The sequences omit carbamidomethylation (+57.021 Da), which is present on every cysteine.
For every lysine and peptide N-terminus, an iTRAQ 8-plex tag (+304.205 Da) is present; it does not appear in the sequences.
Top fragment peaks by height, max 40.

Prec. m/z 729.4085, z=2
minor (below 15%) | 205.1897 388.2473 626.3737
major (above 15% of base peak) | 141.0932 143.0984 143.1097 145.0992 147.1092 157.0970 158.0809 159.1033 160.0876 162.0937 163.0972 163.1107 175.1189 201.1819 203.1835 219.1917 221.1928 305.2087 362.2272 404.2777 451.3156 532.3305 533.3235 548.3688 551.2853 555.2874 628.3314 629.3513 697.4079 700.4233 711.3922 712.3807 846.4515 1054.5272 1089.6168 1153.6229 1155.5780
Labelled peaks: {"697.4079": "precursor-CH4SO 2+", "1054.5272": "y6", "404.2777": "b1", "548.3688": "y2", "305.2087": "tag ion", "451.3156": "y1", "533.3235": "b2", "846.4515": "b5-CH4SO"}
Rank 1: VEM(+15.99)TEPK
Est. probability: 90%
Modified residues: oxidation on M3
Monoisotopic mass: 1456.8057 Da
Mass error: -2.2 ppm
Matched intensity: 24%
Cleavages seen: 4 of 6
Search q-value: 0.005
Protein match: Transaldolase (C7M84_011274, A0A3R7M947)
Residues: 287-293
Protein's organism: Penaeus vannamei
Measured neutral mass: 1456.802 Da

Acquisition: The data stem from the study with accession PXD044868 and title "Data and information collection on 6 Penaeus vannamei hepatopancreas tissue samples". Sample from Penaeus vannamei. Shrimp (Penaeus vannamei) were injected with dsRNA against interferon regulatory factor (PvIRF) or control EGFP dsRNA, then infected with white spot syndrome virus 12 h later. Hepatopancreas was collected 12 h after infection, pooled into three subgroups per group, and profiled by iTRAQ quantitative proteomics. Recorded for this sample: material: hepatopancreas; treatment: white spot syndrome virus infection; time: 12 h post infection. Protease used: trypsin. MS/MS acquired on Q Exactive HF.